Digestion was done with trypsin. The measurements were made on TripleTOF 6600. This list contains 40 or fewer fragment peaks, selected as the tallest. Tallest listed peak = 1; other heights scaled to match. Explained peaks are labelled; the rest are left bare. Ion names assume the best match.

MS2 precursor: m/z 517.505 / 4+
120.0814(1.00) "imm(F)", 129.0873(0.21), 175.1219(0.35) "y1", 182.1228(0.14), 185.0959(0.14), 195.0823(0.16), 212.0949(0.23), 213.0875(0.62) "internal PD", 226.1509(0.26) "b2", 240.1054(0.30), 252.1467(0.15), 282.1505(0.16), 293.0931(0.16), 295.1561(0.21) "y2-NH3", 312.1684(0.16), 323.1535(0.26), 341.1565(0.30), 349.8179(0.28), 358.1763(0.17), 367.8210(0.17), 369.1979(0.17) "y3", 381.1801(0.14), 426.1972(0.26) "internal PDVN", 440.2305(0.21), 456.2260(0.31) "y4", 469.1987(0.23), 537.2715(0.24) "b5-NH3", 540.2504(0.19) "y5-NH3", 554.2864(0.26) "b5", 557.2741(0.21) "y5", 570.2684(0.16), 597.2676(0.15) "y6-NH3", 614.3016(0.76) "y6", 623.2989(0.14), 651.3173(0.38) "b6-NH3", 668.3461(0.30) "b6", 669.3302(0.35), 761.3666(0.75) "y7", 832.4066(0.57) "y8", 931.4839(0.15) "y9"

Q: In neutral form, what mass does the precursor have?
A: 2065.991 Da, from (m/z − 1.00728) × 4.

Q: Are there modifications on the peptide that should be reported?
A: Nope.

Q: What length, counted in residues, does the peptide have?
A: The peptide is 19 residues long.

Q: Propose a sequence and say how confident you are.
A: KPDVNNPDQQVAFGTSGHR, probability 99%

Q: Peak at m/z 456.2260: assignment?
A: At m/z 456.2260: y4, corresponding to the last 4 residues (SGHR), charge 1+.

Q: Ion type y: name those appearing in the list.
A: y1, y3, y4, y5, y6, y7, y8 and y9.

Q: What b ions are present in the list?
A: b2, b5 and b6.

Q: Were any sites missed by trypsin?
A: No missed cleavages.